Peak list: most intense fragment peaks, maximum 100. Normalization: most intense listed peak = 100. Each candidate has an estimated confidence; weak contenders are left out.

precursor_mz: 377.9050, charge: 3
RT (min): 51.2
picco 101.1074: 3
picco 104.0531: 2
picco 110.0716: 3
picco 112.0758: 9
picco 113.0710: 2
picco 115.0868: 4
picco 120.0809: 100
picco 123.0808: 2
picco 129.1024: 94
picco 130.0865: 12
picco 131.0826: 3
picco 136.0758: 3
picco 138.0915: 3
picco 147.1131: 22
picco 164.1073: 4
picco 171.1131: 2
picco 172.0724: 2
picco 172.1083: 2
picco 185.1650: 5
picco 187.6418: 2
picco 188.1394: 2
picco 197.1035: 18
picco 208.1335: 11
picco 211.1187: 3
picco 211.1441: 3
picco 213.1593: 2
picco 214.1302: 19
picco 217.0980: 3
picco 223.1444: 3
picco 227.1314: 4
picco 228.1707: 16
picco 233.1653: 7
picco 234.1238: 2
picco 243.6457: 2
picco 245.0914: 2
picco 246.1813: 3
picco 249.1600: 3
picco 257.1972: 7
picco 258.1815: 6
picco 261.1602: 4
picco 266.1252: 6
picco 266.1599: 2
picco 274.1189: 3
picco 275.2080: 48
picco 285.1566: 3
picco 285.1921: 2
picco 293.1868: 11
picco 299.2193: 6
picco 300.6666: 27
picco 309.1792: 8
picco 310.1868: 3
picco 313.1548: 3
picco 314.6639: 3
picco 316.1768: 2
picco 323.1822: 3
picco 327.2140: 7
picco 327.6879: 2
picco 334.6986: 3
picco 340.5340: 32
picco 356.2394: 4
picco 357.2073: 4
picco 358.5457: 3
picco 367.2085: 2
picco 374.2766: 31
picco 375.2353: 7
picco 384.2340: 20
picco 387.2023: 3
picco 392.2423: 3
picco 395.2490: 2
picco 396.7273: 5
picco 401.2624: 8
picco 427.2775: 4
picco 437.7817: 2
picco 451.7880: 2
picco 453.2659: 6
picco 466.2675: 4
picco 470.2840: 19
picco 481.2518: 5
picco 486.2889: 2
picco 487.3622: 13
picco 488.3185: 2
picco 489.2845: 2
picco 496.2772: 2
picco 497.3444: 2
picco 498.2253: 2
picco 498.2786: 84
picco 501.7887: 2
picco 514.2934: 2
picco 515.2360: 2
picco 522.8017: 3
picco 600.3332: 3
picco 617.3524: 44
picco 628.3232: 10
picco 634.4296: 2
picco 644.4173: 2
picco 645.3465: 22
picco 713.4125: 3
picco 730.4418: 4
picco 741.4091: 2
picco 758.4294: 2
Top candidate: GRIGNFIVKK
P(correct): 0.99
Modified residues: none | Explained intensity: 72% | Cleavages seen: 8 of 9 | Organism: Homo sapiens | Observed mass: 1130.693 Da | Order not shown by the fragments: G1-R2
Annotated peaks: immonium K 101.1074 | immonium F 120.0809 | y1-H2O 129.1024 | y1-NH3 130.0865 | y1 147.1131 | IG internal 171.1131 | GN internal 172.0724 | IV-CO internal 185.1650 | y3²⁺ 187.6418 | b2-NH3 197.1035 | IV internal 213.1593 | b2 214.1302 | VK internal 228.1707 | FI-CO internal 233.1653 | y2-H2O 257.1972 | y2-NH3 258.1815 | FI internal 261.1602 | y2 275.2080 | IGN internal 285.1566 | a3 299.2193 | b3-NH3 310.1868 | b6-NH3²⁺ 314.6639 | b3 327.2140 | a4 356.2394 | b4-NH3 367.2085 | y3 374.2766 | b4 384.2340 | a5 470.2840 | b5-NH3 481.2518 | y4 487.3622 | b5 498.2786 | a6 617.3524 | b6-NH3 628.3232 | y5 634.4296 | b6 645.3465 | a7 730.4418 | b7-NH3 741.4091 | b7 758.4294

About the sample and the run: Sample source (organism): Homo sapiens. Sample conditions: material: peripheral blood mononuclear cells; clinical group: acute myeloid leukemia; extract: HLA-bound peptides (immunoprecipitation). A protease was not used on the sample before the peptides were measured. Fragmentation by HCD.